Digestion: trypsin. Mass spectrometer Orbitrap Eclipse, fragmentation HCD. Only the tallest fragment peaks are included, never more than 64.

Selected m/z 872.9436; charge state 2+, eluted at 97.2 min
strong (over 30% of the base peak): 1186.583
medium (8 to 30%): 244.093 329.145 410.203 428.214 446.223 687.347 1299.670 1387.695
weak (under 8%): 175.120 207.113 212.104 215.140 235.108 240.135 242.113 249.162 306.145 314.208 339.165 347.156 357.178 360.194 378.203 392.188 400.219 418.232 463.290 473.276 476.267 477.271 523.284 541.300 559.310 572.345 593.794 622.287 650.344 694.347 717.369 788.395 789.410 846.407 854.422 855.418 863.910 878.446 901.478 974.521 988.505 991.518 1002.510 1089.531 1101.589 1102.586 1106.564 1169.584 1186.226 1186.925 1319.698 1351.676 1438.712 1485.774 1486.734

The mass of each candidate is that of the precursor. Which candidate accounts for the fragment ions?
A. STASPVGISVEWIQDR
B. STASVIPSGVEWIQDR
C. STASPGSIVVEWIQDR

B: STASVIPSGVEWIQDR.

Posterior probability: 0.99
Labelled peaks:
1186.583 y10
428.214 b5-H2O
1299.670 y11
329.145 b4-H2O
446.223 b5
244.093 int QD
593.794 y10^2
357.178 int IQD
242.113 b3-H2O
418.232 a5
1089.531 y9
1002.510 y8
175.120 y1
541.300 b6-H2O
347.156 b4
846.407 y6
717.369 y5
650.344 y11^2
559.310 b6
1438.712 b14-NH3
1485.774 y13